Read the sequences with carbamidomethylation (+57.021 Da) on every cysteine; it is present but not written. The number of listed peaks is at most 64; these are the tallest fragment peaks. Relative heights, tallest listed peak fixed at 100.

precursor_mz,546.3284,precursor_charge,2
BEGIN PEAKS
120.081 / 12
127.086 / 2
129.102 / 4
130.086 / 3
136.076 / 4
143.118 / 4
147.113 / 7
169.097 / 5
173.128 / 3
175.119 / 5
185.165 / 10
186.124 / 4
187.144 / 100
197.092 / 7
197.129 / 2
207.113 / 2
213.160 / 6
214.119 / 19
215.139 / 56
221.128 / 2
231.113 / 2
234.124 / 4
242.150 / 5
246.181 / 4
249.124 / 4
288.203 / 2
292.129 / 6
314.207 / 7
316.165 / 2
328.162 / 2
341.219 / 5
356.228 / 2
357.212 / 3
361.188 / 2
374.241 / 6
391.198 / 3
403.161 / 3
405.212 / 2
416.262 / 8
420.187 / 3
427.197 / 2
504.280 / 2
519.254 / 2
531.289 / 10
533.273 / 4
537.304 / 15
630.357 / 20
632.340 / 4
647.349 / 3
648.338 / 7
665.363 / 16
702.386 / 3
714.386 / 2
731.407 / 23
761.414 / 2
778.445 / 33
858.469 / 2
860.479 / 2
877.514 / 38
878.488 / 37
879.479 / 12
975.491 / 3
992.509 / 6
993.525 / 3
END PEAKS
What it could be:
#1 TLVLQYQVK, 99%
Modifications: none
Precursor error: +3.3 ppm
Explained intensity: 62%
Backbone bonds with an ion: 7 of 8
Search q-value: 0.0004
Measured neutral mass: 1090.642 Da
Order taken from the database: T1-L2
Ions assigned: 129.102 (y1-H2O); 130.086 (y1-NH3); 136.076 (imm. Y); 147.113 (y1); 185.165 (internal LV-CO); 187.144 (a2); 197.129 (b2-H2O); 213.160 (internal LV); 215.139 (b2); 242.150 (internal LQ); 246.181 (y2); 292.129 (internal QY); 314.207 (b3); 341.219 (internal VLQ); 356.228 (y3-H2O); 357.212 (y3-NH3); 374.241 (y3); 391.198 (internal YQV); 405.212 (internal LQY); 420.187 (internal QYQ); 504.280 (internal VLQY); 519.254 (internal QYQV); 533.273 (internal LQYQ); 537.304 (y4); 648.338 (y5-NH3); 665.363 (y5); 761.414 (y6-NH3); 778.445 (y6); 877.514 (y7)
Probable second peptide in the scan: VNFTVDQIR, 2+, precursor 546.30. Ions: 175.119 (y1); 214.119 (b2); 288.203 (y2); 361.188 (b3); 416.262 (y3); 531.289 (y4); 630.357 (y5); 731.407 (y6)

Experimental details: Conditions of this sample: organism: Turritopsis sp; material: early stolon; treatment: mechanical injury. Protease: trypsin. The measurements used LTQ Orbitrap as the mass spectrometer and HCD for fragmentation.